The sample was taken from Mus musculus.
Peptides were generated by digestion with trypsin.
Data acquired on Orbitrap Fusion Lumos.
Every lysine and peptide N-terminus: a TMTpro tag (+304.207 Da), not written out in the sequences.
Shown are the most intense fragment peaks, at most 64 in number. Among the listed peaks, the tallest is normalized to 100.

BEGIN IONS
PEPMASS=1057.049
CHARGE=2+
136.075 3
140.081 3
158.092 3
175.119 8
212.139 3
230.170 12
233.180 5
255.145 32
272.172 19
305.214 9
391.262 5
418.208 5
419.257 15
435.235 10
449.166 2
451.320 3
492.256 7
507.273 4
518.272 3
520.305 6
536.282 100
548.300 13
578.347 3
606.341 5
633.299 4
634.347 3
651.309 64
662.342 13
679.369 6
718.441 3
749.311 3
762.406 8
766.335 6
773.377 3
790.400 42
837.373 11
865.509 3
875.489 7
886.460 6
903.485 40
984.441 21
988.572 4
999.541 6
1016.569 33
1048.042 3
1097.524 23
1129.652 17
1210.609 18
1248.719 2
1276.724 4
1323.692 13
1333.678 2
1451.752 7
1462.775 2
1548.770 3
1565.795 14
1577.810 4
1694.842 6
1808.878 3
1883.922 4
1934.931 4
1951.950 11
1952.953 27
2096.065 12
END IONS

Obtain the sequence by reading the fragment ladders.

Neutral precursor mass: 2112.083 Da, from m/z 1057.049 at charge 2+.

The y series is read from the C-terminus and starts from water plus a proton (19.018):
y1 175.119: +156.101 = R
y2 272.172: +97.053 = P
y3 435.235: +163.063 = Y
y4 536.282: +101.047 = T
y5 651.309: +115.027 = D
y6 766.335: +115.026 = D
y7 837.373: +71.038 = A
y8 984.441: +147.068 = F
y9 1097.524: +113.083 = L/I
y10 1210.609: +113.085 = L/I
y11 1323.692: +113.083 = L/I
y12 1451.752: +128.060 = Q
y13 1565.795: +114.043 = N
y14 1694.842: +129.047 = E
From the last y ion up to MH+: 418.25 = N with the terminal +304.21

b ladder from the N-terminus, baseline proton = 1.007:
b1 419.257: +418.250 = N with the terminal +304.21
b2 548.300: +129.043 = E
b3 662.342: +114.042 = N
b4 790.400: +128.058 = Q
b5 903.485: +113.085 = L/I
b6 1016.569: +113.084 = L/I
b7 1129.652: +113.083 = L/I
b8 1276.724: +147.072 = F
b10 1462.775: +186.051 = possibly A + D, or E + G
b11 1577.810: +115.035 = D

matched_peptide = NENQLIIFADDTYPR; calculated_mass = 2112.081 Da. Telling L from I takes more than these masses.

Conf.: almost certain
Peak annotations: 136.075 [immonium Y], 158.092 [y1-NH3], 175.119 [y1], 255.145 [y2-NH3], 272.172 [y2], 305.214 [tag ion], 391.262 [a1], 418.208 [y3-NH3], 419.257 [b1], 435.235 [y3], 449.166 [internal-FADD], 518.272 [y4-H2O], 520.305 [a2], 536.282 [y4], 548.300 [b2], 633.299 [y5-H2O], 634.347 [a3], 651.309 [y5], 662.342 [b3], 749.311 [y6-NH3], 762.406 [a4], 766.335 [y6], 773.377 [b4-NH3], 790.400 [b4], 837.373 [y7], 875.489 [a5], 886.460 [b5-NH3], 903.485 [b5], 984.441 [y8], 988.572 [a6], 999.541 [b6-NH3], 1016.569 [b6], 1048.042 [parent-H2O²⁺], 1097.524 [y9], 1129.652 [b7], 1210.609 [y10], 1248.719 [a8], 1276.724 [b8], 1323.692 [y11], 1451.752 [y12], 1462.775 [b10], 1548.770 [y13-NH3], 1565.795 [y13], 1577.810 [b11], 1694.842 [y14]